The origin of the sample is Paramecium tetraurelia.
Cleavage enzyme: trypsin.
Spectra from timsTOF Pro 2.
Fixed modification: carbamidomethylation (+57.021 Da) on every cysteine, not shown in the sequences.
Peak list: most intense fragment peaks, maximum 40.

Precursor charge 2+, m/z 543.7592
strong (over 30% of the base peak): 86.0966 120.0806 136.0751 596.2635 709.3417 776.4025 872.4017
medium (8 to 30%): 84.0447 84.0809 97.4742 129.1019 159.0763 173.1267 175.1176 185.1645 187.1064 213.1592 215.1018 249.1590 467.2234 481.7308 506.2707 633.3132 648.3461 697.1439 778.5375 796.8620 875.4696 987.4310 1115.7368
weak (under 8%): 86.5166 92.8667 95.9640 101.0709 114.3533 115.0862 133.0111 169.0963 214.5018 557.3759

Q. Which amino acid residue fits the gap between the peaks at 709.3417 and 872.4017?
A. A difference of 163.0600 is observed; it matches tyrosine (Y), residue mass 163.0633.

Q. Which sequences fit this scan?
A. {"VDYLEYER": 0.99}

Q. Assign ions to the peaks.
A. 84.0447 -> E-H2O immonium, 86.0966 -> L/I immonium, 136.0751 -> Y immonium, 175.1176 -> y1, 187.1064 -> a2, 215.1018 -> b2, 467.2234 -> y3, 596.2635 -> y4, 709.3417 -> y5, 872.4017 -> y6, 987.4310 -> y7

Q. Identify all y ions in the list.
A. y1, y3, y4, y5, y6 and y7.

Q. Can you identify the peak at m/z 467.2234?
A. It is y3 at m/z 467.2234: the last 3 residues (YER), charge 1+.

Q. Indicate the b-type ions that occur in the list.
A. b2.